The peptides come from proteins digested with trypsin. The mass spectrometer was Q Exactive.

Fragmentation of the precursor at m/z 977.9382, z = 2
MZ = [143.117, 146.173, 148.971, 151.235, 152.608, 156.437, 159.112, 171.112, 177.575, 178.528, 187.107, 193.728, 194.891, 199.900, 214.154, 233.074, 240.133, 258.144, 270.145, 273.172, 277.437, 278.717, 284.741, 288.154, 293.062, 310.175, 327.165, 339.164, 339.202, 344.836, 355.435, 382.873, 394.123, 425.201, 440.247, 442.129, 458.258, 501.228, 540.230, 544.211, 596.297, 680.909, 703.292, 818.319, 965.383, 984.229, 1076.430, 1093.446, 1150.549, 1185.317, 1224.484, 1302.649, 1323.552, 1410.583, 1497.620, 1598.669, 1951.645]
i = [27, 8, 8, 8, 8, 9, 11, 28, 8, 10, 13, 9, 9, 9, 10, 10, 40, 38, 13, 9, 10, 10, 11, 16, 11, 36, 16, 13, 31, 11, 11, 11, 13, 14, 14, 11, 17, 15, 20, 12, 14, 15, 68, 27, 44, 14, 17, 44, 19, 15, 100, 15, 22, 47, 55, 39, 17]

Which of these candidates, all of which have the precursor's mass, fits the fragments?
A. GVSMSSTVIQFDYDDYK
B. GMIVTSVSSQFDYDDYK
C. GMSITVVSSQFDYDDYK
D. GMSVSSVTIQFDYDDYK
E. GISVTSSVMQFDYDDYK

The peptide is GISVTSSVMQFDYDDYK (E).

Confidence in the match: almost certain, 99%
Peak identities:
y_2 310.175
y_3 425.201
y_4 540.230
y_5 703.292
y_6 818.319
y_7 965.383
y_8 1093.446
y_9 1224.484
y_10 1323.552
y_11 1410.583
y_12 1497.620
y_13 1598.669
b_2 171.112
b_3 258.144
b_5 458.258
b_3-H2O 240.133
b_4-H2O 339.202
b_5-H2O 440.247
a_2 143.117
internal SV-CO 159.112
internal SV 187.107
internal SVT-H2O 270.145
internal SVT 288.154
internal DYD 394.123